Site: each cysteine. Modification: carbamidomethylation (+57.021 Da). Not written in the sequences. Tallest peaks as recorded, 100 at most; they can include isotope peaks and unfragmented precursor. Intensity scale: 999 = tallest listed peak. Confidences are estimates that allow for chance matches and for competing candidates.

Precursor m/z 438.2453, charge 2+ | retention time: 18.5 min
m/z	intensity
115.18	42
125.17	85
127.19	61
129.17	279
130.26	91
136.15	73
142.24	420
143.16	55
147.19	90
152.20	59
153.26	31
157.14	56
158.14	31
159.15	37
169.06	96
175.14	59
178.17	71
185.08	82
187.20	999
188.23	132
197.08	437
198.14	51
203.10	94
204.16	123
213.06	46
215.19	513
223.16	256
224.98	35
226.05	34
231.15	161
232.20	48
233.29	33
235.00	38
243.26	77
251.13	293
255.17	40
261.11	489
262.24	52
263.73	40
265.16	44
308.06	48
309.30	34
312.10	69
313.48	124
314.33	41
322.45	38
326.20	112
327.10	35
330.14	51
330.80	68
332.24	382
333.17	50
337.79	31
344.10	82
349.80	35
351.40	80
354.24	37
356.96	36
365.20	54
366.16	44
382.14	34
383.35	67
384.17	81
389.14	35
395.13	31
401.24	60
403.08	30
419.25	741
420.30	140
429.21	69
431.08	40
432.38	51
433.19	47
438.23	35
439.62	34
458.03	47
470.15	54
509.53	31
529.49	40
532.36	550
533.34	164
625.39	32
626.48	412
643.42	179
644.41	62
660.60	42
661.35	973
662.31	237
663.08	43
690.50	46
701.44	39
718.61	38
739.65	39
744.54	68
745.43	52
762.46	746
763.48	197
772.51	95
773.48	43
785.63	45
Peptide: ITEISAGGK
Confidence in the match: very strong, 99%
Modified residues: none
Theoretical neutral mass: 874.4760 Da
Share of listed intensity explained: 58%
Backbone bonds with an ion: 8 of 8
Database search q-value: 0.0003
Neutral mass: 874.476 Da
Order not fixed by the main ion series: none
Ions assigned:
a2+: 187.20
y7+: 661.35
y8+: 762.46
y5+: 419.25
y6+: 532.36
b2+: 215.19
y3+: 261.11
b2-H2O+: 197.08
y4+: 332.24
y1-H2O+: 129.17
y7+ isotope: 662.31
y8+ isotope: 763.48
y7-H2O+: 643.42
y6+ isotope: 533.34
y5+ isotope: 420.30
y2+: 204.16
b3-H2O+: 326.20
y1+: 147.19
b3+: 344.10
y5-H2O+: 401.24

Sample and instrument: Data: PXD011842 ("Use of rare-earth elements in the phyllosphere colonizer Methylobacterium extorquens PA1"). The specimen is from Methylorubrum extorquens PA1. Experimental condition: strain: PA1; material: bacterial cells. Protein cleavage by trypsin. Spectra from Orbitrap Fusion, fragmentation method HCD. Low-resolution MS/MS; allow 0.5 m/z on fragment masses.